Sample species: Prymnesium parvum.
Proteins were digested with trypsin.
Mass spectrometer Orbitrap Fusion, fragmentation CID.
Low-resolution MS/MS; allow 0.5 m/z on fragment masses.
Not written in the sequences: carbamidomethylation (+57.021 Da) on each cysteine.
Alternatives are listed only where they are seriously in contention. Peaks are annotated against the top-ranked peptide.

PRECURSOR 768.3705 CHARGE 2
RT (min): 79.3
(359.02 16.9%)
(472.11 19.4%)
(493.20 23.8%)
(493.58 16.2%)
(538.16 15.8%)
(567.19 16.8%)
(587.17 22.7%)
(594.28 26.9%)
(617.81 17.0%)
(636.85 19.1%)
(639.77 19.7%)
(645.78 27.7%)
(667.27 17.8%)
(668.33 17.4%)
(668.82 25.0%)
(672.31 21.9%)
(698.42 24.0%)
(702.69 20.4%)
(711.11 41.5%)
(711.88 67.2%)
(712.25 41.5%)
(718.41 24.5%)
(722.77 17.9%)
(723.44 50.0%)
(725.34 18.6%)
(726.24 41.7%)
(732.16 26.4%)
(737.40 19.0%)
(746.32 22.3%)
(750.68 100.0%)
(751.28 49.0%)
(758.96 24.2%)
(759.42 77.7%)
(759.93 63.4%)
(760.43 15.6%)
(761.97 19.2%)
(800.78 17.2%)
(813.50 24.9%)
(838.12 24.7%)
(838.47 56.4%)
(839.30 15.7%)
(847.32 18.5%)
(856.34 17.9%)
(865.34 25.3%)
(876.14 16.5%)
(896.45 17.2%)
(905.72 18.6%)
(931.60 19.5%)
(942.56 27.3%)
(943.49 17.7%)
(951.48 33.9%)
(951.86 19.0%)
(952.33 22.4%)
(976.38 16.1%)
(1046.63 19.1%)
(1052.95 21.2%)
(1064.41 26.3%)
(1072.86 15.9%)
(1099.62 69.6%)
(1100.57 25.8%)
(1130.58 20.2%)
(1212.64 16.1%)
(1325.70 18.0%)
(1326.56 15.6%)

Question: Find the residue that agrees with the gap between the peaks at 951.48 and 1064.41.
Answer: They sit 112.93 apart, and that matches leucine or isoleucine (L/I) (residue mass 113.08).

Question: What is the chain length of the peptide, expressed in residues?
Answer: Residues: 13.

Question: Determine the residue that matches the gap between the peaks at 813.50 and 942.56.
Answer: The residue matching the gap of 129.06 is glutamate (E), residue mass 129.04.

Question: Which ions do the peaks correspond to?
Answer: [(493.20, "y4"), (594.28, "y5"), (723.44, "y6"), (838.47, "y7"), (951.48, "y8"), (1064.41, "y9"), (1325.70, "y11"), (711.88, "y12++"), (472.11, "b4"), (698.42, "b6"), (813.50, "b7"), (942.56, "b8"), (1130.58, "b10"), (567.19, "b5-H2O"), (759.42, "precursor-H2O++"), (839.30, "y7 iso1"), (943.49, "b8 iso1"), (1326.56, "y11 iso1")]

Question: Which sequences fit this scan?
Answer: LPTCLIDETSMQK
Chance of being right: 99%

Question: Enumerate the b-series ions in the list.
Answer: b4, b6, b7, b8 and b10.

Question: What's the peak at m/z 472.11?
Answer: The ion at m/z 472.11 is b4, corresponding to the first 4 residues (LPTC), charge 1+.

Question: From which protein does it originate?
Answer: Proteasome subunit alpha type (AB1Y20_021481, A0AB34JLN7), residues 52 to 64.

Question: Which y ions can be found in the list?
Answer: y4, y5, y6, y7, y8, y9, y11 and y12.